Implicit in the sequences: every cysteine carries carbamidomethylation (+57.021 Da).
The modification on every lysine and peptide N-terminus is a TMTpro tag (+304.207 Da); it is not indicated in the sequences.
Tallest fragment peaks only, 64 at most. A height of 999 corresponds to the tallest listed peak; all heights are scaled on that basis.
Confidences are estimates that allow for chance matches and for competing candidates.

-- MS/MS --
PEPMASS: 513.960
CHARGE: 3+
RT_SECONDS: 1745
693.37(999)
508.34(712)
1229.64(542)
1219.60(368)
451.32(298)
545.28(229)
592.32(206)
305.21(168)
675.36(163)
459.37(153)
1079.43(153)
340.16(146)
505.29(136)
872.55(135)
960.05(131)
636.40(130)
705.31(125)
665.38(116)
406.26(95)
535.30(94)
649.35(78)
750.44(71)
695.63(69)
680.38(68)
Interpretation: TEGTPNQGK (99%)
Theoretical neutral mass: 1538.8550 Da | Share of listed intensity explained: 59% | Cleavages seen: 8 of 8 | Protein match: Ribosome-binding protein 1 (RRBP1, Q9P2E9) | Protein positions: 232-240
Labelled peaks: 451.32 -> y1 | 508.34 -> y2 | 636.40 -> y3 | 750.44 -> y4 | 406.26 -> b1 | 535.30 -> b2 | 592.32 -> b3 | 693.37 -> b4 | 675.36 -> b4-H2O | 665.38 -> a4 | 340.16 -> PNQ internal | 305.21 -> cleaved tag

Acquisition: The biological source of the sample is Homo sapiens. The sample: run type: fraction series; extract: whole proteome (no phospho-enrichment); tmt channels: vehicle (DMSO) or ALK inhibitor (AL1), monoculture or coculture with fibroblasts, 4 replicates each; fraction: 10. Protein digestion was performed with trypsin. Instrument of acquisition: Q Exactive.